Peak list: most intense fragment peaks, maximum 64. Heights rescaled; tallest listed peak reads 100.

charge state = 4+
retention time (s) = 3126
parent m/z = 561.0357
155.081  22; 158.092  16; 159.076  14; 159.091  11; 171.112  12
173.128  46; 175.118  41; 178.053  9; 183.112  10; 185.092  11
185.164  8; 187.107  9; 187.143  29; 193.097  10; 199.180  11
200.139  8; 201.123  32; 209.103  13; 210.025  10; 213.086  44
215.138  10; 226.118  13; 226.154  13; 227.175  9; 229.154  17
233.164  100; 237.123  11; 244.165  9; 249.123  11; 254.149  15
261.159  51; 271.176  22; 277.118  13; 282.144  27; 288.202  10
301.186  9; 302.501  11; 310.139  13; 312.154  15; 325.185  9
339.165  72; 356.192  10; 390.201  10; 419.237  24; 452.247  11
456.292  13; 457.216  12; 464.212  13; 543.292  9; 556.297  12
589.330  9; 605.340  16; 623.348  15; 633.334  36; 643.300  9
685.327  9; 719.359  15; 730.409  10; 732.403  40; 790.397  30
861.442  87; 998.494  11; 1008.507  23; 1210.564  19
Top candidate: [+57.0215]-QLGLPGPPDVPDHAAYHPFR, probability 60% or another sequence or form, probability 40%
Neutral mass: 2240.114 Da
Fragment assignments:
  175.118 y1
  419.237 y3
  556.297 y4
  719.359 y5
  790.397 y6
  861.442 y7
  998.494 y8
  1210.564 y10
  356.192 b3
  623.348 b6
  282.144 b2-NH3
  339.165 b3-NH3
  452.247 b4-NH3
  605.340 b6-H2O
  158.092 a1
  271.176 a2
  310.139 internal PPD
  312.154 internal PDV
  325.185 internal GLPG
  464.212 internal PGPPD

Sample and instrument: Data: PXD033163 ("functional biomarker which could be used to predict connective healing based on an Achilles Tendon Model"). Taxonomy: Homo sapiens. Sample conditions: material: Achilles tendon biopsy; clinical group: acute Achilles tendon rupture; method: C18 nanoLC, Q Exactive HF, data-dependent HCD. The peptides result from digestion with trypsin. Fragmentation | HCD.